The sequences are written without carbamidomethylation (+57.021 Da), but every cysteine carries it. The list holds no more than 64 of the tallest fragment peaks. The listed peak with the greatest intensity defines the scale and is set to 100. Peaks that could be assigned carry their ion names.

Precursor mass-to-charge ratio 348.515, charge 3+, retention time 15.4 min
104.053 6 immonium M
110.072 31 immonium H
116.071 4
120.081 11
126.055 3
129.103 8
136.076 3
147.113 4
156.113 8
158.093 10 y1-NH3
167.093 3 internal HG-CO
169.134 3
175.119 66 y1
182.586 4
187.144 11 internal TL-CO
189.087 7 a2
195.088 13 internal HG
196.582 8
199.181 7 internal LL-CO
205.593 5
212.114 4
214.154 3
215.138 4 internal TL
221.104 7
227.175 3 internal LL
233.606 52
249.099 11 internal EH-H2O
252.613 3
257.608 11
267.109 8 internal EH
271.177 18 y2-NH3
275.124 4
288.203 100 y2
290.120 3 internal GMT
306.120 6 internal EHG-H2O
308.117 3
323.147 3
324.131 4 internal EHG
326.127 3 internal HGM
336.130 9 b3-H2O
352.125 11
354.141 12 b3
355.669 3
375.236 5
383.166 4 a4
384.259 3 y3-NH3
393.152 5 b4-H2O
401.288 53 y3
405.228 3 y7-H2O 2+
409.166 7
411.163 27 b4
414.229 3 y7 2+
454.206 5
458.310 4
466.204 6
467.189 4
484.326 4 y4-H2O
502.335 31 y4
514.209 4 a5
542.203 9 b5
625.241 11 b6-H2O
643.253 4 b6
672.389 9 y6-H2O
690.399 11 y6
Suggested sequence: SEHGMTLLR (99%)
Modifications: none | Chemical formula: C43H74N14O14S | Explained intensity: 72% | Cleavages seen: 7 of 8 | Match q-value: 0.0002 | Source protein: Bifunctional protein HldE (hldE, A5F5J2) | Location: 233-241 | Protein's organism: Vibrio cholerae | Measured neutral mass: 1042.523 Da | Residues whose order the peaks leave open: S1-E2

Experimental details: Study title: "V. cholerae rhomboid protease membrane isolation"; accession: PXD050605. The sample under study is from Vibrio cholerae O1 biovar El Tor str. N16961. Sample conditions: strain: N16961; material: membrane fraction; fraction: gel band 10. The enzyme used for digestion was trypsin. MS instrument: Orbitrap Fusion Lumos.